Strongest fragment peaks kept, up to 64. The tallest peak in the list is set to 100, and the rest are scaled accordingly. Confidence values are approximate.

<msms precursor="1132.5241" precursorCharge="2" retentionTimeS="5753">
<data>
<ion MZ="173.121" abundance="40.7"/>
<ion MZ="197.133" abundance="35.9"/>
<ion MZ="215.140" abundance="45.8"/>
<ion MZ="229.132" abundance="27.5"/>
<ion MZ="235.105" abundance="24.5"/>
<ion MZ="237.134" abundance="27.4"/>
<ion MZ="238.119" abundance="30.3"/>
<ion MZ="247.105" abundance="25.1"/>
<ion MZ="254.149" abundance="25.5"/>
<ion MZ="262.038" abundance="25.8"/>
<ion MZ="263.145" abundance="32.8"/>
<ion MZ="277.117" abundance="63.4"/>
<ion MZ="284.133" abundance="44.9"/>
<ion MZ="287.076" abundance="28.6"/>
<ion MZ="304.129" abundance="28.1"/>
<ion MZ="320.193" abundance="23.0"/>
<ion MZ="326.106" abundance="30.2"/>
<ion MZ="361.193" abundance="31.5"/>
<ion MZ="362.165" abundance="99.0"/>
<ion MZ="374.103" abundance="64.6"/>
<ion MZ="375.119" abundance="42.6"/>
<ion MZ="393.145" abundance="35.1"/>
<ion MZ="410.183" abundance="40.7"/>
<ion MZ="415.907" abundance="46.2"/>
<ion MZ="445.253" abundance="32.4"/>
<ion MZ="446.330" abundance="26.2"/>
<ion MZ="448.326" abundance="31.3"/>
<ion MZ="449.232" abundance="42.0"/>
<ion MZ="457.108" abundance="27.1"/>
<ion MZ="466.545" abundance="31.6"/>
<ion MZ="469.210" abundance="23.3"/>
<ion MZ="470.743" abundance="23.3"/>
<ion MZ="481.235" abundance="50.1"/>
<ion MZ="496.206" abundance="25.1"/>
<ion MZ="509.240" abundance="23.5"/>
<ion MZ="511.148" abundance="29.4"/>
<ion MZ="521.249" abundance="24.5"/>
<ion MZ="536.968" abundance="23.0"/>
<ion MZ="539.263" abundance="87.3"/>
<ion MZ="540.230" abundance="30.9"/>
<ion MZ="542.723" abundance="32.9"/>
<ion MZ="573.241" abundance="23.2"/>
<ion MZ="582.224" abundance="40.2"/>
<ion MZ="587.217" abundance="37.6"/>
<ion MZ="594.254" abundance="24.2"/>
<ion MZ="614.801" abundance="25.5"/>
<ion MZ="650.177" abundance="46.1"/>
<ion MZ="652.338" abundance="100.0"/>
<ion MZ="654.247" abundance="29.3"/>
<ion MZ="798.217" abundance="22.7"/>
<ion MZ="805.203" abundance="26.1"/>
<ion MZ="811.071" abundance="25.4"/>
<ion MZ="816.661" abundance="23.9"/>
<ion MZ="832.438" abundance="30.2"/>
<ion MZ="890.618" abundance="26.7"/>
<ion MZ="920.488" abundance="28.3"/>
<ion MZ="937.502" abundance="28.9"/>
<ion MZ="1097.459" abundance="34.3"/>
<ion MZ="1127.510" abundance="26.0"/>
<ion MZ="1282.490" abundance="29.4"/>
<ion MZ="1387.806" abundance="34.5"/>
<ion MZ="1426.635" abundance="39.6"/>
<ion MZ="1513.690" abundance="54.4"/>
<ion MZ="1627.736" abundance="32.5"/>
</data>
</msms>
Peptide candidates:
1) VFDFELSNEDMATLLSYNR (90%)
Elemental formula: C100H150N24O34S
Precursor mass error: -5.8 ppm
Cleavages seen: 7 of 18
Ion assignments: {"229.132": "b2-H2O+", "304.129": "internal MAT", "362.165": "b3+", "509.240": "b4+", "521.249": "y4-H2O+", "539.263": "y4+", "652.338": "y5+", "920.488": "y8-NH3+", "937.502": "y8+", "1426.635": "y12+", "1513.690": "y13+"}

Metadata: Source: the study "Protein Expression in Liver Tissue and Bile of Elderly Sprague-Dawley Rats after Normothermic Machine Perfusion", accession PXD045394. Sample: Rattus norvegicus. Enzyme used for proteolysis: trypsin. Note that the instrument was impact II.